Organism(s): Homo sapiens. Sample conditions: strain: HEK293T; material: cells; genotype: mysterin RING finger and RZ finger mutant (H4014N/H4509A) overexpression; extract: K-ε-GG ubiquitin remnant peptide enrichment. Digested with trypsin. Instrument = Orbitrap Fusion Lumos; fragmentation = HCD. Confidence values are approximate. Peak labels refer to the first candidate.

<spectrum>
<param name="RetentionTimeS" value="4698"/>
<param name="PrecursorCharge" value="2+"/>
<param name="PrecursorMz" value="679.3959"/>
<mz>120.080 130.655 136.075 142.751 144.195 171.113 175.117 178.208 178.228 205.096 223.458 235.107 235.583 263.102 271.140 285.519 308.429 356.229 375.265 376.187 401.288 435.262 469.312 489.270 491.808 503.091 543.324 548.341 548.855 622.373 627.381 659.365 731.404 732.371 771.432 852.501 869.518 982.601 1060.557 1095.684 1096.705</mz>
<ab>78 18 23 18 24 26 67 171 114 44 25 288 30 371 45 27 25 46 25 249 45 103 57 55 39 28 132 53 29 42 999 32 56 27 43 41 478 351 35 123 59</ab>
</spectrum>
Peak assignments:
| m/z | ion |
|---|---|
| 175.117 | y(1) |
| 401.288 | y(3) |
| 627.381 | y(5) |
| 869.518 | y(6) |
| 435.262 | y(6)++ |
| 982.601 | y(7) |
| 491.808 | y(7)++ |
| 1095.684 | y(8) |
| 548.341 | y(8)++ |
| 263.102 | b(2) |
| 376.187 | b(3) |
| 489.270 | b(4) |
| 731.404 | b(5) |
| 852.501 | y(6)-NH3 |
| 235.107 | a(2) |
| 356.229 | internal LK(gg) |
| 469.312 | internal LLK(gg) |
| 120.080 | imm. F |
Proposed peptides:
1. DFLLK(gg)PELLR: 0.99
Formula: C63H104N16O17 | Theoretical neutral mass: 1356.7765 Da | Mass error: +0.5 ppm | Explained intensity: 77% | Measured neutral mass: 1356.777 Da | Order not fixed by the main ion series: D1-F2, P6-E7